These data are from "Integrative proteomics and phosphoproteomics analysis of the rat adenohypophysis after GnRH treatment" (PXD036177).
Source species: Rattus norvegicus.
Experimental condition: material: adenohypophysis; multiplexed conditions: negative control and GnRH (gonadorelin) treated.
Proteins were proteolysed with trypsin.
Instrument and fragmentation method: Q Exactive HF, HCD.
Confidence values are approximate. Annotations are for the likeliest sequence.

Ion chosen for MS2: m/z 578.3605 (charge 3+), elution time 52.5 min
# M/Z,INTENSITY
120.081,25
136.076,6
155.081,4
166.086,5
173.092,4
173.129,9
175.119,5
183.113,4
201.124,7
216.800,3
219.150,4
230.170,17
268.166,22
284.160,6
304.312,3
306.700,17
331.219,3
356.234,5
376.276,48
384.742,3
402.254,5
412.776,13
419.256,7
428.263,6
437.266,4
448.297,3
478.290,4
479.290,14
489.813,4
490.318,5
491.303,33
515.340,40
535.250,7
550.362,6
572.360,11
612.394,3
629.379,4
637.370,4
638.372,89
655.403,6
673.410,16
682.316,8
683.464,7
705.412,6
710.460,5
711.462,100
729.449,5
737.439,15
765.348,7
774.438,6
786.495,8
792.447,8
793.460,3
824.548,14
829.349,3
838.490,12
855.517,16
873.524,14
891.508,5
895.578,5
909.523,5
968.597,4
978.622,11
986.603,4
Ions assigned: y1 +K[TMT6plex] (376.276), y2 +D (491.303), y3 +F (638.372), y4 +V (737.439), y5 +T (838.490), y6 +A (909.523), y11^3 (478.290), b2 +[TMT6plex]-AT (402.254), b3 +L (515.340), b4 +P (612.394), b5 +V (711.462), b6 +I (824.548), b7 +A (895.578), y6-H2O (891.508), b8-H2O (978.622), a5 (683.464), prec-H2O^3 (572.360), internal AT-H2O (155.081), internal AT (173.092), internal TV-CO (173.129), internal TV-H2O (183.113), internal TV (201.124), Imm-F (120.081), whole tag (230.170)
Likeliest peptide: [TMT6plex]-ATLPVIATVFDK[TMT6plex]
Probability: 99%
Modified residues: a TMT 6/10/11-plex tag on the N-terminus and a TMT 6/10/11-plex tag on K12
Chemical formula: C76[13C]8H139N15[15N]2O21
Precursor error: +3.2 ppm
Explained intensity: 63%
Bonds covered: 11 of 11
Taxon: Rattus norvegicus
Probable co-eluting peptide: [TMT6plex]-IFTNSLM[Oxidation]FGTSDR, charge 3, m/z 578.63; its peaks: y1 (175.119), y5 (535.250), y6 (682.316), b4 (705.412), b5 (792.447), y7 (829.349)